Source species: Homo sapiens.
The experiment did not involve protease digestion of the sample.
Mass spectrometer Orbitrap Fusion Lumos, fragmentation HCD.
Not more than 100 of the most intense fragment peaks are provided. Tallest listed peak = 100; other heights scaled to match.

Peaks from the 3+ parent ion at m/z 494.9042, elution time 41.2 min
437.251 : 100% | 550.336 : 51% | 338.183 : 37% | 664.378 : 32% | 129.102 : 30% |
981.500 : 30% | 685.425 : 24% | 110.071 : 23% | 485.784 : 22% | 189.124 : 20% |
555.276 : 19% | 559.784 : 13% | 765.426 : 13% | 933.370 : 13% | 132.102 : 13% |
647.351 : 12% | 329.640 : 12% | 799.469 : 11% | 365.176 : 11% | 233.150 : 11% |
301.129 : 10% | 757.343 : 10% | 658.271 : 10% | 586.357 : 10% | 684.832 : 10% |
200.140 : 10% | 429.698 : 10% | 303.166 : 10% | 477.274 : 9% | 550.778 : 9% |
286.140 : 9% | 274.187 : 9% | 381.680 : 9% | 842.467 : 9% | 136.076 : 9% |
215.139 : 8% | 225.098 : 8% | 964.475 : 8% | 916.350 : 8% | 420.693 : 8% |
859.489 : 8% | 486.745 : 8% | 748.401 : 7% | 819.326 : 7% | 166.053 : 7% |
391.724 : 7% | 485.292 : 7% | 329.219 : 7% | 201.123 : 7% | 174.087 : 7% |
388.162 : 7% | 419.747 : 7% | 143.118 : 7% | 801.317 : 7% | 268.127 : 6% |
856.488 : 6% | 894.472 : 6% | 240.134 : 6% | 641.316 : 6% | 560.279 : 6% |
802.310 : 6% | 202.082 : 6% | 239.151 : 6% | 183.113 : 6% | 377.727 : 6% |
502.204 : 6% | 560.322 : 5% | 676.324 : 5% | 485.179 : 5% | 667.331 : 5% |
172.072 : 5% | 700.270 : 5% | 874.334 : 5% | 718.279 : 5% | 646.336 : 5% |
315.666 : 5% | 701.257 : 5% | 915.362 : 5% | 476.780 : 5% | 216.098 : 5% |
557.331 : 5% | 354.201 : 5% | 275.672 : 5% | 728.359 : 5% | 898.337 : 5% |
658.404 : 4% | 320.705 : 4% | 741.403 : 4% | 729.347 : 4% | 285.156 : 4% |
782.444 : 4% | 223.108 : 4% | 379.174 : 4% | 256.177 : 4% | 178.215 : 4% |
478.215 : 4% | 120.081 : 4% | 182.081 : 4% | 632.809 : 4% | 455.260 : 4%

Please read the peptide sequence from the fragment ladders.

The precursor ion (m/z 494.9042, charge 3+) has a neutral mass of 1481.691 Da.

The y series goes from the C-terminus, and its starting value is water plus a proton (19.018):
y1 182.081: +163.063 = Y
y2 338.183: +156.102 = R
y3 437.251: +99.068 = V
y4 550.336: +113.085 = L/I
y5 664.378: +114.042 = N
y6 765.426: +101.048 = T
y7 894.472: +129.046 = E
y8 981.500: +87.028 = S
What remains between the final y ion and the whole peptide (MH+)? 501.20 = a gap (residues unknown)

b ladder from the N-terminus, baseline proton = 1.007:
b2 202.082: +201.075 = possibly N + S
b4 502.204: +300.122 = possibly H + Y, or N + W
b6 718.279: +216.075 = possibly C + L/I, or D + T, or E + S
b7 819.326: +101.047 = T
b8 933.370: +114.044 = N

Reading, N- to C-terminus: [201.075][300.122]SETNLVRY (unresolved stretches are given as masses). Any L could be I.

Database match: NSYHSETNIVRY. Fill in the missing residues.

Gap 201.075 -> NS (201.075)
Gap 300.122 -> YH (300.122)
Calculated mass 1481.690 Da; observed 1481.691 Da.

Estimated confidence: near certain, 99%
Peak assignments:
mz,ion
110.071,imm(H)
136.076,imm(Y)
174.087,a2
182.081,y1
202.082,b2
216.098,int TN
225.098,int HS
256.177,int VR
275.672,y4++
301.129,int YH
338.183,y2
388.162,int SYH
437.251,y3
485.179,b4-NH3
502.204,b4
550.336,y4
550.778,y9-H2O++
559.784,y9++
641.316,y10++
647.351,y5-NH3
664.378,y5
676.324,y11-NH3++
684.832,y11++
700.270,b6-H2O
701.257,b6-NH3
718.279,b6
748.401,y6-NH3
765.426,y6
801.317,b7-H2O
819.326,b7
894.472,y7
915.362,b8-H2O
916.350,b8-NH3
933.370,b8
964.475,y8-NH3
981.500,y8
Probable second peptide in the scan: KTKDIVNGL (2+, m/z 494.30): y1 132.102, y2 189.124, y3 303.166, b5 586.357, b6 685.425, b7 799.469, b8 856.488, y8 859.489